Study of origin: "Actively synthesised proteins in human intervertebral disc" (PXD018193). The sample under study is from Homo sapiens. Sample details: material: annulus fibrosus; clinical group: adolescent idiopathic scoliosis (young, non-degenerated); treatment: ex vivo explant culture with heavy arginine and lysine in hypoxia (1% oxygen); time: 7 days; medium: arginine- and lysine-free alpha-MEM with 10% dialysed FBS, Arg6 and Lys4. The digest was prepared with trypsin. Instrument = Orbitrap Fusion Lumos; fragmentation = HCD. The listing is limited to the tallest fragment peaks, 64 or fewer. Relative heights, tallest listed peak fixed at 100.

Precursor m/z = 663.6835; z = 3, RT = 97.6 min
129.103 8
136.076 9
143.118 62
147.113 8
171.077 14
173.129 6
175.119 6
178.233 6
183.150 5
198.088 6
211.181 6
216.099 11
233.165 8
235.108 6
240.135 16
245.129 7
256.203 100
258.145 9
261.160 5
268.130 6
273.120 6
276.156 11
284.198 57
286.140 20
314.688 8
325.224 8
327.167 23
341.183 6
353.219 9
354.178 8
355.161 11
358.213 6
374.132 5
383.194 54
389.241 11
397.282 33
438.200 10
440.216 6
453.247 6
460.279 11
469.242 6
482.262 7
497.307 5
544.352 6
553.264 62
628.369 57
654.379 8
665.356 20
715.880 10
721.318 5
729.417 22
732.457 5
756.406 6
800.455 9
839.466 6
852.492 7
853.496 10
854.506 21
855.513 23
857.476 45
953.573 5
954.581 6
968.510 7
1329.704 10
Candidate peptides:
1. [Carbamidomethyl]-LLLFSDGNSQGATPAAIEK, 0.70
Measured neutral mass: 1988.029 Da
Assignments: 147.113 -> y1, 276.156 -> y2, 389.241 -> y3, 460.279 -> y4, 628.369 -> y6, 314.688 -> y6++, 729.417 -> y7, 800.455 -> y8, 857.476 -> y9, 284.198 -> b2, 397.282 -> b3, 544.352 -> b4, 129.103 -> y1-H2O, 258.145 -> y2-H2O, 839.466 -> y9-H2O, 968.510 -> y10-NH3, 143.118 -> a1, 256.203 -> a2, 198.088 -> int(SQ-H2O), 216.099 -> int(SQ), 233.165 -> int(LF-CO), 235.108 -> int(FS), 240.135 -> int(PAA), 261.160 -> int(LF), 273.120 -> int(SQG), 327.167 -> int(GATP), 341.183 -> int(ATPA), 353.219 -> int(PAAI), 374.132 -> int(SDGN), 482.262 -> int(PAAIE)